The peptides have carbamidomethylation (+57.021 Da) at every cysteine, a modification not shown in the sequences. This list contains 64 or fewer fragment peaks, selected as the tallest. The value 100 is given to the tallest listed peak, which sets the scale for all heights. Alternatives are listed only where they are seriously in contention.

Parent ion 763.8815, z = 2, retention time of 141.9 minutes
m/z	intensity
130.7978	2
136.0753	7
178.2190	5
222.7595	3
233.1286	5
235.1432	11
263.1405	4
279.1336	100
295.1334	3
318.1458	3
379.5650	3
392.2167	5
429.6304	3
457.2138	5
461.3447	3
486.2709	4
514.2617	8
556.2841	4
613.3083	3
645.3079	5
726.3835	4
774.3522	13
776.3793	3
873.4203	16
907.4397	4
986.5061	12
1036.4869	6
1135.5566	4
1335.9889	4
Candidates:
- YVPYGPVMEVLPY (strong)
Mods: none
Monoisotopic mass: 1525.7527 Da
Explained intensity: 68%
Backbone bonds with an ion: 5 of 12
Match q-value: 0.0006
Protein match: Proline dehydrogenase 1, mitochondrial (PRODH, O43272)
Termini: one end was not made by the enzyme
Order taken from the database: Y1-V2, P3-M8, P12-Y13
Peak labels: [(279.1336, "y2 +PY"), (392.2167, "y3 +L"), (263.1405, "b2 +YV"), (907.4397, "b8"), (1036.4869, "b9 +E"), (1135.5566, "b10 +V"), (986.5061, "y9-H2O"), (235.1432, "a2"), (318.1458, "internal-PYG"), (457.2138, "internal-PVME"), (556.2841, "internal-PVMEV"), (645.3079, "internal-PYGPVM"), (136.0753, "imm. Y")]

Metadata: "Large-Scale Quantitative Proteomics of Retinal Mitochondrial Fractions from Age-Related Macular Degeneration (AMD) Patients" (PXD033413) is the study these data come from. Sample species: Homo sapiens. Sample details: material: retinal pigment epithelium, organelle-enriched fraction; clinical group: early AMD (Minnesota Grading System stage 2). Cleavage enzyme: trypsin. Spectra were acquired on Orbitrap Fusion Lumos.